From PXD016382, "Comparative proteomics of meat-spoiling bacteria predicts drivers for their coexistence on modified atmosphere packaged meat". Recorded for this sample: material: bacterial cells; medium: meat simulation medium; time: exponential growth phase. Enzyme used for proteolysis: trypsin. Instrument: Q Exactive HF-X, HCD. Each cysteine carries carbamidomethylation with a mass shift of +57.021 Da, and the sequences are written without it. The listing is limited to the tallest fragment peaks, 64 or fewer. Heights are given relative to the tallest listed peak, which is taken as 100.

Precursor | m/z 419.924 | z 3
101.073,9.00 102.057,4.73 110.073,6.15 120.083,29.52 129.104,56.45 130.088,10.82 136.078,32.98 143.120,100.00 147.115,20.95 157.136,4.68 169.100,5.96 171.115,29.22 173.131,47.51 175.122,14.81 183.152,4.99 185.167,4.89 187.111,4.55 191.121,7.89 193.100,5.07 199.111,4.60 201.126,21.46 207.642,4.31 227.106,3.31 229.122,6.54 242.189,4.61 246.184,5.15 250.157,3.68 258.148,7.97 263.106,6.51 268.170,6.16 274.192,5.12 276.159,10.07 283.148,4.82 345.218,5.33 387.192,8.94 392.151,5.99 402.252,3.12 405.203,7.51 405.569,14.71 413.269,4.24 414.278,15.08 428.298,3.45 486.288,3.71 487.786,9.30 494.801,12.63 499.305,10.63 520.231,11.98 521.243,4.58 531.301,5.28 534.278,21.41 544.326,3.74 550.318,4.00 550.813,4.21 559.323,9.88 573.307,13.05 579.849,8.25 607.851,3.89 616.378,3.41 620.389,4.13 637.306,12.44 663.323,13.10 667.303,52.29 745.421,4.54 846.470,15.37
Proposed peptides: {"VALKTETTPAVK": "confident"}
Modified residues: none
Explained intensity: 37%
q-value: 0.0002
Protein's organism: Brochothrix thermosphacta
Neutral mass: 1256.750 Da
Residues the ladder does not order: P9-A10
Peak labels: 143.120 a_2, 129.104 y_1-H2O, 171.115 b_2, 147.115 y_1, 846.470 y_8, 414.278 y_4, 130.088 y_1-NH3, 487.786 y_9^2, 579.849 y_11^2, 268.170 int(PAV), 246.184 y_2, 102.057 Imm-E, 745.421 y_7, 207.642 y_4^2, 544.326 y_10^2, 616.378 y_6